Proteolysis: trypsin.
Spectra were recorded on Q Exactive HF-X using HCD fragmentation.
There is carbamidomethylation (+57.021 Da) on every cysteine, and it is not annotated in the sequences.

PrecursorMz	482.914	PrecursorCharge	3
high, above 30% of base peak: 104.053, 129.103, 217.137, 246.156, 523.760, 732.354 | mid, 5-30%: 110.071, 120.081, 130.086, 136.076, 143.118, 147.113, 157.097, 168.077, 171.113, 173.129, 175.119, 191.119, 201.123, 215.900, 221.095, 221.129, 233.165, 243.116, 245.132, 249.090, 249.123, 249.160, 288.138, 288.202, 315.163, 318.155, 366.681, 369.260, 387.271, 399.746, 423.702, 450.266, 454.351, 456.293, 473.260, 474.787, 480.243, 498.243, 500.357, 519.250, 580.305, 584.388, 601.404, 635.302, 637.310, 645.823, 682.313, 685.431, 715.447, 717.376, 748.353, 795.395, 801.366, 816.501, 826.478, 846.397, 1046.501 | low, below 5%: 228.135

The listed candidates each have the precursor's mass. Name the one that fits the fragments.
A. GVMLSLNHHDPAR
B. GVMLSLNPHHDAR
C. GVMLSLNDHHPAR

It's B: GVMLSLNPHHDAR. b and y ions matched: 13 for A, 15 for B and 13 for C.

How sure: 0.99
Peak identities:
a2 129.103
y2 246.156
y6 732.354
imm(M) 104.053
y9 2+ 523.760
ML-CO internal 217.137
y1 175.119
b2 157.097
y6 2+ 366.681
y10 2+ 580.305
y4 498.243
y5 2+ 318.155
y7 846.397
LS internal 201.123
b3 288.138
LS-CO internal 173.129
y11 2+ 645.823
y8 2+ 480.243
imm(H) 110.071
ML internal 245.132
y5 635.302
y11-NH3 2+ 637.310
y7 2+ 423.702
LN internal 228.135
Further peaks fit a co-eluting peptide: M[Oxidation]TNTIVIR, 2+, precursor 482.27. Ions: b2 249.090, y2 288.202, y3 387.271, y4 500.357, y5 601.404, y6 715.447